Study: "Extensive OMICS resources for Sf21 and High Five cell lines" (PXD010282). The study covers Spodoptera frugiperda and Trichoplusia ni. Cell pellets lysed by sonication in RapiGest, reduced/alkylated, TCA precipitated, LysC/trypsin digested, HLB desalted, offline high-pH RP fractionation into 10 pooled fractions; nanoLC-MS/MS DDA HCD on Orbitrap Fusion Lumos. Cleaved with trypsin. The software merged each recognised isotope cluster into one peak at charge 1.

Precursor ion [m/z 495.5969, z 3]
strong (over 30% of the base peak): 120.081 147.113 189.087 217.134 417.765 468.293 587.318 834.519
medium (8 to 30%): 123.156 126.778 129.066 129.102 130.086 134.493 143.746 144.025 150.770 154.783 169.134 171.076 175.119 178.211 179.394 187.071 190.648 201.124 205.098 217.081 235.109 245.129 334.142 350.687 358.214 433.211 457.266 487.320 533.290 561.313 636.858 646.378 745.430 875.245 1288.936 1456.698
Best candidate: TDFGETPLHVLQK
Confidence: very high, 99%
Molecular formula: C67H105N17O21
Theoretical neutral mass: 1483.7671 Da
Error: +1.2 ppm
Intensity explained: 49%
Observed mass: 1483.769 Da
Residues whose order the peaks leave open: T1-D2, G4-E5, P7-H9, V10-Q12
Peaks accounted for: 147.113 [y1] | 487.320 [y4] | 834.519 [y7] | 417.765 [y7^2+] | 468.293 [y8^2+] | 561.313 [y10^2+] | 217.081 [b2] | 129.102 [y1-H2O] | 130.086 [y1-NH3] | 189.087 [a2] | 187.071 [int. GE] | 205.098 [int. FG] | 334.142 [int. FGE] | 120.081 [F immonium]